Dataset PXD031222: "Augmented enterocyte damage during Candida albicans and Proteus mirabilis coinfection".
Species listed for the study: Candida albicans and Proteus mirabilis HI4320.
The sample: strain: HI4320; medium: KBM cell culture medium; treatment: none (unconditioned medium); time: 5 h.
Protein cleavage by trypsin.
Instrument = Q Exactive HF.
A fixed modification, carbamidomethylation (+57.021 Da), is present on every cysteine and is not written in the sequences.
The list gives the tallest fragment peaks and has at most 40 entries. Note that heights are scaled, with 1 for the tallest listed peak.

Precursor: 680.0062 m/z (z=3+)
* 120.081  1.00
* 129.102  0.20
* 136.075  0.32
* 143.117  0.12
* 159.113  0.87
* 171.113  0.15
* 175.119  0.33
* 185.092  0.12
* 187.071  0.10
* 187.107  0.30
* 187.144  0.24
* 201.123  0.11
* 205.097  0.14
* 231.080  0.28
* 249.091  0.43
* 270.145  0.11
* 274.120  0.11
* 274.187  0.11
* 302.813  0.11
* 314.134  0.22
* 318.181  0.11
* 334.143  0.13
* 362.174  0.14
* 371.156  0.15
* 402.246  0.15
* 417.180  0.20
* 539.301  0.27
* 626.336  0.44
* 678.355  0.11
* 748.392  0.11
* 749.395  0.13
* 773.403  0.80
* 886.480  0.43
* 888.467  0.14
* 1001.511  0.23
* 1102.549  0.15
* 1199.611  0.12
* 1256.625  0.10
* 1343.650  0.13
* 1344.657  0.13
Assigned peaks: 175.119 (y1 +R), 274.187 (y2 +V), 402.246 (y3 +Q), 539.301 (y4 +H), 626.336 (y5 +S), 773.403 (y6 +F), 886.480 (y7 +I), 1001.511 (y8 +D), 1102.549 (y9 +T), 1199.611 (y10 +P), 1256.625 (y11 +G), 1343.650 (y12 +S), 187.107 (b2 +SV), 334.143 (b3 +M(ox)), 270.145 (b3-CH4SO), 417.180 (b4-H2O), 159.113 (a2), 231.080 (M(ox)T-H2O internal), 249.091 (M(ox)T internal), 314.134 (PTD internal), 362.174 (M(ox)TL internal), 371.156 (GPTD internal), 120.081 (immonium F), 1344.657 (y12 M+1)
Proposed sequence: SVM(ox)TLFSGPTDIFSHQVR (0.99)
Modifications: oxidation on M3; Elemental formula: C90H140N24O28S; Precursor mass error: -1.1 ppm; Backbone bonds with an ion: 14 of 17; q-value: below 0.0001; Protein match: Stringent starvation protein A (sspA, B4EXM1); Position in protein: 9-26; Species: Proteus mirabilis; Precursor neutral mass: 2036.997 Da